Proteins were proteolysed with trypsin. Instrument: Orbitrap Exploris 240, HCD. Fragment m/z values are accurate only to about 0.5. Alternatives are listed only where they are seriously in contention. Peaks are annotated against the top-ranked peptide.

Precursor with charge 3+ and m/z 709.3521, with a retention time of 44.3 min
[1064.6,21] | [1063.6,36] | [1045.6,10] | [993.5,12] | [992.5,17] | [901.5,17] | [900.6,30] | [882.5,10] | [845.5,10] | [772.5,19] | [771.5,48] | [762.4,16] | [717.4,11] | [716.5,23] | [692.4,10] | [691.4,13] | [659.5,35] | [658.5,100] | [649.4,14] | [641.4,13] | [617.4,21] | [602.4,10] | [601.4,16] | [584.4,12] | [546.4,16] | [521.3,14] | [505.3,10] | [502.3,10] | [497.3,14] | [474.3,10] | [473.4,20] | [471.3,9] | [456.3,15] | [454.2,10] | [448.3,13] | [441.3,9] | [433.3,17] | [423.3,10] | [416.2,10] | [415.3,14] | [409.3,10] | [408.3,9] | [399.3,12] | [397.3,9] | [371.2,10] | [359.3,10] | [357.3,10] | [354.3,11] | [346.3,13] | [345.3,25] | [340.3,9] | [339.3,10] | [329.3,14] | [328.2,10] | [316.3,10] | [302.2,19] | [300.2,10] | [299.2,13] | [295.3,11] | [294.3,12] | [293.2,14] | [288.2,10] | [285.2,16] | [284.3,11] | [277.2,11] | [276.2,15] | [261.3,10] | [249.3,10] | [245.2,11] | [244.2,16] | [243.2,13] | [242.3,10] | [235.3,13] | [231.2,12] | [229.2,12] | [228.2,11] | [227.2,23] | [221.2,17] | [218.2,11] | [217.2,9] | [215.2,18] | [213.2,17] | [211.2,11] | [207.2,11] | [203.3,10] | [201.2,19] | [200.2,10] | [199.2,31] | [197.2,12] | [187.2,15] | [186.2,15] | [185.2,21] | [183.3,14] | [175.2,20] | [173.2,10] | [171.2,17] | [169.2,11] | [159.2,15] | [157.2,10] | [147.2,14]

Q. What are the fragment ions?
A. y1+ 175.2; b2+ 244.2; y2+ 288.2; y3-NH3+ 328.2; y3+ or a3+ 345.3; y4-NH3+ 456.3; y4+ 473.4; b4+ 502.3; y5-NH3+ 584.4; y5+ 601.4; y6-NH3+ 641.4; b5+ 649.4; y6+ 658.5; y6+ isotope 659.5; b6+ 762.4; y7+ 771.5; y7+ isotope 772.5; b7-H2O+ 845.5; y8-H2O+ or b15-H2O++ 882.5; y8+ 900.6; y8+ isotope 901.5; b8+ 992.5; b8+ isotope 993.5; b9-H2O+ or y9-H2O+ 1045.6; b9+ or y9+ 1063.6

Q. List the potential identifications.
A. KDEEFLTEAYEIGQQGLR
Confidence: secure